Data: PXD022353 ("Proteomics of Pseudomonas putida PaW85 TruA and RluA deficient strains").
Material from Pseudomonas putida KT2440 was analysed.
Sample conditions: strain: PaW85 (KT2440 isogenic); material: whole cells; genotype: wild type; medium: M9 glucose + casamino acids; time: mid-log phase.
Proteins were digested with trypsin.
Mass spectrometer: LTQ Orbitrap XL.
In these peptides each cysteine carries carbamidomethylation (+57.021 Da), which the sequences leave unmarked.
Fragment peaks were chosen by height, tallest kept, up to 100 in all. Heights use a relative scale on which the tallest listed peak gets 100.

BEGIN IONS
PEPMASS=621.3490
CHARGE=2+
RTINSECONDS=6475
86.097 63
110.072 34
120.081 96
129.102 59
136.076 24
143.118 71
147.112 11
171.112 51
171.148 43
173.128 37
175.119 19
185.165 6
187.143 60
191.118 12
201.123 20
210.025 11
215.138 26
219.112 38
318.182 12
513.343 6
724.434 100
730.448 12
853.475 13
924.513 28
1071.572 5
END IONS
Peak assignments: 147.112: y1; 513.343: y5; 724.434: y7; 853.475: y8; 924.513: y9; 1071.572: y10; 171.112: b2; 318.182: b3; 129.102: y1-18; 143.118: a2; 191.118: internal AF-28; 219.112: internal AF; 120.081: Imm-F
Candidates, best first:
* VAFAEPNPAVVK (confidence 99%)
PTMs: none | Theoretical neutral mass: 1240.6816 Da | Matched intensity: 59% | Bonds covered: 6 of 11 | From protein: 4-hydroxy-tetrahydrodipicolinate synthase (dapA, Q88JL0) | Location: 240-251 | Species: Pseudomonas putida | Observed mass: 1240.683 Da